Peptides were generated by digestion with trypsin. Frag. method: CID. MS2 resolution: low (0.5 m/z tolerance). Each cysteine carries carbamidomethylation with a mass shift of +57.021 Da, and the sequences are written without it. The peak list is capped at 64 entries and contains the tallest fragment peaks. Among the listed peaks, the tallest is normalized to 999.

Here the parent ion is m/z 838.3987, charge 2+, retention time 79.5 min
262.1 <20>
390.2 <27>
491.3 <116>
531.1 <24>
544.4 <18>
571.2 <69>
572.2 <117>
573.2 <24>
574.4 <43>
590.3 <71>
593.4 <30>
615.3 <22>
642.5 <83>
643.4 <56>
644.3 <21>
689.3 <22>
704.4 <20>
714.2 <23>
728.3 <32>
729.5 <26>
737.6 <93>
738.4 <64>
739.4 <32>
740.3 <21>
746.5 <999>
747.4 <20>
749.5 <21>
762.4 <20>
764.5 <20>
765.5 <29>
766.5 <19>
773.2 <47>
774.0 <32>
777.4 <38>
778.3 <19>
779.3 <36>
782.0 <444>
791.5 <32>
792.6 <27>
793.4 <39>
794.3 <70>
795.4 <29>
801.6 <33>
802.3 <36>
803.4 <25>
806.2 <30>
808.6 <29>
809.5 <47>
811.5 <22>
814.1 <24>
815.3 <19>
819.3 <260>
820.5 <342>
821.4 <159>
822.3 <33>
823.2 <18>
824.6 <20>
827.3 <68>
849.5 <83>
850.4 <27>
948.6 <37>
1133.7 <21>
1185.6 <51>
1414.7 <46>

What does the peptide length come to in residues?
Length: 16 residues.

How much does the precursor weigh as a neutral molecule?
Neutral mass = 2 × (m/z − 1.00728) = 1674.783 Da.

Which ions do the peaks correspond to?
262.1 -> y2 +SR; 390.2 -> y4 +GA; 491.3 -> y5 +T; 590.3 -> y6 +V; 689.3 -> y7 +V; 849.5 -> y8 +C; 948.6 -> y9 +V; 1133.7 -> y11 +GQ; 746.5 -> y14^2 +PM(ox)N; 782.0 -> y15^2 +A; 728.3 -> b7; 827.3 -> b8 +V; 1185.6 -> b11 +CVV; 1414.7 -> b14 +TGA; 737.6 -> y14-18^2; 809.5 -> b8-18; 572.2 -> a6; 850.4 -> y8 iso1

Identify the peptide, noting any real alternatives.
1. (ac)-AAPM(ox)NGQVCVVTGASR 99%